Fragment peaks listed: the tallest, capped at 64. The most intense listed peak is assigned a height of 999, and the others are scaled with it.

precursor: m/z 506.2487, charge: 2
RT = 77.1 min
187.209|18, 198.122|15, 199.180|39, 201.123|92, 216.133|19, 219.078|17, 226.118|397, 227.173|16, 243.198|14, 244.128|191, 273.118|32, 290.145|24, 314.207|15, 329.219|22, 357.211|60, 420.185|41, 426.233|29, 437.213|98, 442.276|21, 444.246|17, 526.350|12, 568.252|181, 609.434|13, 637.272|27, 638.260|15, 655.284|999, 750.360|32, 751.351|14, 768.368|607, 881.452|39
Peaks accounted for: [(290.145, "y2 +DR"), (437.213, "y3 +F"), (568.252, "y4 +M"), (655.284, "y5 +S"), (768.368, "y6 +I"), (881.452, "y7 +I"), (244.128, "b2 +(+43.01)-SI"), (357.211, "b3 +I"), (444.246, "b4 +S"), (273.118, "y2-17"), (420.185, "y3-17"), (637.272, "y5-18"), (638.260, "y5-17"), (750.360, "y6-18"), (226.118, "b2-18"), (426.233, "b4-18"), (216.133, "a2"), (329.219, "a3"), (199.180, "int(II-28)"), (201.123, "int(IS)"), (219.078, "int(SM)"), (227.173, "int(II)"), (314.207, "int(IIS)")]
Assignment: (+43.01)-SIISMFDR
Confidence in the match: 0.99
Modified residues: carbamylation on the N-terminus
Monoisotopic mass: 1010.4855 Da
Precursor error: -2.6 ppm
Matched intensity: 97%
Bonds covered: 6 of 7
Protein match: Programmed cell death protein 6 (PDCD6, O75340)
Protein's organism: Homo sapiens
Measured neutral mass: 1010.483 Da

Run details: Source organism: Homo sapiens. The sample: strain: BT-474; material: cultured breast cancer cells; extract: full proteome, hydrophilic strong anion exchange fractionation; fraction: 8. Peptides were produced with trypsin as the protease. The fragments were produced by HCD.